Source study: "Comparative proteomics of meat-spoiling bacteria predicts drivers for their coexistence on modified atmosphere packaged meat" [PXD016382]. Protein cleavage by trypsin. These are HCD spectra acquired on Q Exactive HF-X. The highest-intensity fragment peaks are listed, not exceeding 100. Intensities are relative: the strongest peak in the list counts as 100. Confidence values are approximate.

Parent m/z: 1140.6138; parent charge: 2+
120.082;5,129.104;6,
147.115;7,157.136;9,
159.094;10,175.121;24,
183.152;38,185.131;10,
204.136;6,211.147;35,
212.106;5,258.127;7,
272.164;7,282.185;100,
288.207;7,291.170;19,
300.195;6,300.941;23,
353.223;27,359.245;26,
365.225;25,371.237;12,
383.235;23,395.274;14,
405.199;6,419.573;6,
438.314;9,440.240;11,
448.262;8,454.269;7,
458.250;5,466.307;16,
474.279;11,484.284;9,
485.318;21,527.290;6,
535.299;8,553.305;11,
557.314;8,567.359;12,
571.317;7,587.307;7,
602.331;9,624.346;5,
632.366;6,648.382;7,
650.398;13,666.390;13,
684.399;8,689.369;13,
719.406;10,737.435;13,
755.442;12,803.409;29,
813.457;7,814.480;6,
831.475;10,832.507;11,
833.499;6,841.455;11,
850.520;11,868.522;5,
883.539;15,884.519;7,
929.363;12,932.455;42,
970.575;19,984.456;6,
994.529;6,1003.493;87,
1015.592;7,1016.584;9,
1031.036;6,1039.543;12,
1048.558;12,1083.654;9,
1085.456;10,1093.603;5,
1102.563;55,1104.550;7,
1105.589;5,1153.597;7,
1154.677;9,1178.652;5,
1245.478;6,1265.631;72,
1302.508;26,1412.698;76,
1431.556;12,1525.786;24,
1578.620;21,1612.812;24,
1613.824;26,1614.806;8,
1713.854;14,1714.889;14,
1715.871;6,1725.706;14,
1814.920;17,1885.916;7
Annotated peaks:
m/z 175.121: y1
m/z 288.207: y2
m/z 359.245: y3
m/z 474.279: y4
m/z 602.331: y5
m/z 689.369: y6
m/z 803.409: y7
m/z 932.455: y8
m/z 1003.493: y9
m/z 1102.563: y10
m/z 1265.631: y11
m/z 1412.698: y12
m/z 1525.786: y13
m/z 1612.812: y14
m/z 1713.854: y15
m/z 1814.920: y16
m/z 1048.558: y19++
m/z 185.131: b2
m/z 282.185: b3
m/z 395.274: b4
m/z 466.307: b5
m/z 567.359: b6
m/z 755.442: b8
m/z 868.522: b9
m/z 1015.592: b10
m/z 1178.652: b11
m/z 1039.543: y19-H2O++
m/z 650.398: b7-H2O
m/z 737.435: b8-H2O
m/z 850.520: b9-H2O
m/z 157.136: a2
m/z 438.314: a5
m/z 183.152: int. LP-CO
m/z 211.147: int. LP
m/z 383.235: int. PIAT
m/z 484.284: int. PIATT
m/z 571.317: int. PIATTS
m/z 120.082: immonium F
m/z 1613.824: y14 13C
What it could be: {"ALPIATTSLFYVAENSQDALR": "99%"}
Modified residues: none
Calculated monoisotopic mass: 2279.1798 Da
Mass error: +14.6 ppm
Share of listed intensity explained: 60%
Bonds covered: 19 of 20
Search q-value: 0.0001
Order not fixed by the main ion series: A1-L2